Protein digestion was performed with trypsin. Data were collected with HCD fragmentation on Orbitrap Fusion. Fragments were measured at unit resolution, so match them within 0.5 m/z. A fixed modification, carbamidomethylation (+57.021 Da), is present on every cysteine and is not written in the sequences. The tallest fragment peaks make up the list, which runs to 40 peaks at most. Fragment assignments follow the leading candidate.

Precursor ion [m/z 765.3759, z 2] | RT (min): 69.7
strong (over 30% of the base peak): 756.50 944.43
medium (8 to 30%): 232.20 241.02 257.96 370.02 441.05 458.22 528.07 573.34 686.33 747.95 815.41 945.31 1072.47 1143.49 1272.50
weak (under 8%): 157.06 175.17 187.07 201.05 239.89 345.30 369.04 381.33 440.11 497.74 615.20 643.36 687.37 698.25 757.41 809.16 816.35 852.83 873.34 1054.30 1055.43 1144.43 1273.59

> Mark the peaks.
y1-18 157.06
y1 175.17
y2 232.20
b2-18 239.89
b2-17 241.02
b2 257.96
y3 345.30
b3-18 369.04
b3-17 370.02
b4-18 440.11
b4-17 441.05
y4 or b4 458.22
y5 573.34
y6 686.33
y6 13C 687.37
b6-17 698.25
p-18^2 756.50
y7 815.41
y8 944.43
y8 13C 945.31
y9 or b9 1072.47
y10 1143.49
y10 13C 1144.43
y11 1272.50
y11 13C 1273.59

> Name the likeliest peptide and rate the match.
QEEAQEELDLLGR
Match confidence: very strong, 99%

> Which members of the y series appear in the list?
y1, y2, y3, y5, y6, y7, y8, y10 and y11.

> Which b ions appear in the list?
b2.

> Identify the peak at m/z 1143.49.
m/z 1143.49 = y10; the last 10 residues (AQEELDLLGR), charge 1+.

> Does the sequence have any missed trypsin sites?
It has none.